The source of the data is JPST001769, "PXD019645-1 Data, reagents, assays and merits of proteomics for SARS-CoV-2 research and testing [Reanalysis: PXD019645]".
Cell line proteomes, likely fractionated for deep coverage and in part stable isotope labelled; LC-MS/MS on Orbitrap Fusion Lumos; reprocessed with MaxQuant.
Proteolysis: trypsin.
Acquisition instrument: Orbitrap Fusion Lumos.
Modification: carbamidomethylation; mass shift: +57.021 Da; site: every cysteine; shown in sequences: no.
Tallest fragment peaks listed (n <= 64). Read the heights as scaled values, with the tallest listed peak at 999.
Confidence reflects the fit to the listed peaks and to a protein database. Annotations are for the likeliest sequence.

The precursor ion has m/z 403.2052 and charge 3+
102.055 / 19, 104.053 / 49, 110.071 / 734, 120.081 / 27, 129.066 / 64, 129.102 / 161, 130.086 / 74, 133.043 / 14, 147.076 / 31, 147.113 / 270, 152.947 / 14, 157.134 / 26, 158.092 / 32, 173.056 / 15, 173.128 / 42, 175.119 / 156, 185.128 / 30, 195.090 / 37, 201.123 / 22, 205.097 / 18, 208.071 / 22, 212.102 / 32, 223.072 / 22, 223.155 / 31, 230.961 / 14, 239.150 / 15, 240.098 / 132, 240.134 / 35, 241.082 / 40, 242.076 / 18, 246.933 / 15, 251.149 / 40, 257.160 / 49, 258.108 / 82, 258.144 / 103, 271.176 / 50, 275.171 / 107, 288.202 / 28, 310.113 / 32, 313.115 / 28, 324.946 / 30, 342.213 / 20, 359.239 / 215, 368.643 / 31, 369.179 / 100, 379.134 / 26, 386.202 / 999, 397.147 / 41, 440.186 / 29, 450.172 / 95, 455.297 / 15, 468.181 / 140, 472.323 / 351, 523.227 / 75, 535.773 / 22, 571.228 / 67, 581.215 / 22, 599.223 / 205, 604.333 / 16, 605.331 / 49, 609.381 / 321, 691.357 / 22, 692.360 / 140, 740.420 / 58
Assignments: 175.119 (y1); 288.202 (y2); 359.239 (y3); 472.323 (y4); 609.381 (y5); 740.420 (y6); 535.773 (y10^2+); 195.090 (b2); 310.113 (b3); 397.147 (b4); 468.181 (b5); 599.223 (b6); 368.643 (b7^2+); 158.092 (y1-NH3); 271.176 (y2-NH3); 342.213 (y3-NH3); 455.297 (y4-NH3); 379.134 (b4-H2O); 450.172 (b5-H2O); 581.215 (b6-H2O); 440.186 (a5); 571.228 (a6); 157.134 (internal-LA-CO); 173.056 (internal-GD); 185.128 (internal-LA); 223.155 (internal-HL-CO); 251.149 (internal-HL); 104.053 (imm(M)); 110.071 (imm(H))
Putative IDs: {"HGDSAMHLALR": "near certain"}
Mods: none; Formula: C50H82N18O15S; Mass error: +0.8 ppm; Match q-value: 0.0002